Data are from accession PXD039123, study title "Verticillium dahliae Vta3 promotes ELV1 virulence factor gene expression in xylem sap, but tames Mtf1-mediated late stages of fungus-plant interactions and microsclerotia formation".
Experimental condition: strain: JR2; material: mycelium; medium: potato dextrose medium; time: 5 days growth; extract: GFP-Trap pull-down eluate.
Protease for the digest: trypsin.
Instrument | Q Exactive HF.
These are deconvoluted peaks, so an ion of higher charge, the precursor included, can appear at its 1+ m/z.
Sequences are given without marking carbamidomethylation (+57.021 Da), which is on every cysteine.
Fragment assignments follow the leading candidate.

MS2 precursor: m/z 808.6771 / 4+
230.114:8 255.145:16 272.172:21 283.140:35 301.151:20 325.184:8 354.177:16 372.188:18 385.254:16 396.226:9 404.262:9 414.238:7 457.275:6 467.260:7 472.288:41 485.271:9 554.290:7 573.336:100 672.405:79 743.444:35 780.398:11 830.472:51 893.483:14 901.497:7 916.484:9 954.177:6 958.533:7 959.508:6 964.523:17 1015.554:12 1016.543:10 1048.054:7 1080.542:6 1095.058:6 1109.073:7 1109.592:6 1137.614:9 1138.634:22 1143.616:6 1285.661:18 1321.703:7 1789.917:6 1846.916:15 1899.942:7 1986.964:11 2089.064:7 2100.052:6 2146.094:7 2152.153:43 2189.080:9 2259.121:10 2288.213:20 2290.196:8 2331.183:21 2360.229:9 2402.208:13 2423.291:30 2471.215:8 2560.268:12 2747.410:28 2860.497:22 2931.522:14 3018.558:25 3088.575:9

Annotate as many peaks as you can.
y2 +PR 272.172; y3 +L 385.254; y4 +S 472.288; y5 +T 573.336; y6 +V 672.405; y7 +A 743.444; y8 +S 830.472; y9 +A 901.497; y10 +G 958.533; y11 +G 1015.554; y13 +GA 1143.616; y22 2+ 1048.054; y23 +G 2152.153; y25 +AH 2360.229; y30 2747.410; y30 3+ 916.484; y31 +L 2860.497; y31 3+ 954.177; y32 +A 2931.522; y33 +S 3018.558; b4 301.151; b5 +A 372.188; b6 +L 485.271; b13 1080.542; b23 2089.064; b24 +G 2146.094; b25 2+ +A 1109.073; b27 +GG 2331.183; b28 +A 2402.208; b30 +SA 2560.268; y2-NH3 255.145; y29-H2O 2+ 1321.703; b4-H2O 283.140; b5-H2O 354.177; b6-H2O 467.260; b7-H2O 554.290; b29-H2O 2471.215; a6 457.275; int(AAS) 230.114

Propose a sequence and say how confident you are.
{"AAASALSAASAAHGPTVRPQSSVGAGGASAVTSLPR": 0.99}

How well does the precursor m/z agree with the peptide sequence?
Compared with the calculated m/z (808.6762), the error amounts to +1.1 ppm.

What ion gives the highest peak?
The signal at m/z 573.336 corresponds to y5, namely the last 5 residues (TSLPR), charge 1+.

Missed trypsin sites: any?
Count: 0.